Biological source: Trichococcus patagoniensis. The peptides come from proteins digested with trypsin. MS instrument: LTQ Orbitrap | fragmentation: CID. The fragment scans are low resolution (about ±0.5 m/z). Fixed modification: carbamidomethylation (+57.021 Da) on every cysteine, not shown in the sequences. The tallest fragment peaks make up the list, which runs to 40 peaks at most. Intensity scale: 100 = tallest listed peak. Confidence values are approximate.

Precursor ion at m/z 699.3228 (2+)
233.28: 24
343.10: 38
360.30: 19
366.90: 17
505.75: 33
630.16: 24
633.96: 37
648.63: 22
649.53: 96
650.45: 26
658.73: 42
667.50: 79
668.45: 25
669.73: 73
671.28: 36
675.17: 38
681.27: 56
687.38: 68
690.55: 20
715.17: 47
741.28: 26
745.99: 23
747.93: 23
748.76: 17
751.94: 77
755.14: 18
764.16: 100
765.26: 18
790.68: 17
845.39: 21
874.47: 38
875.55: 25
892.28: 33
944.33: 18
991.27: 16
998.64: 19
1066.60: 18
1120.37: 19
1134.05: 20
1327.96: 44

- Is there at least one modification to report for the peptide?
  Yes, it bears oxidation on M8.

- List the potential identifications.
  * YNEVQPTM(ox)SQGK | 99%

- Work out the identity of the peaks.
  b5: 633.96
y7: 764.16
y7 iso1: 765.26
y8: 892.28
y9: 991.27
y10: 1120.37

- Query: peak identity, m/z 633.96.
  The annotation at m/z 633.96 is b5, which stands for the first 5 residues (YNEVQ), charge 1+.

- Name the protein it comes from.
  Ribonuclease HIII (rnhC, A0A2T5IKL4), residues 171 to 182.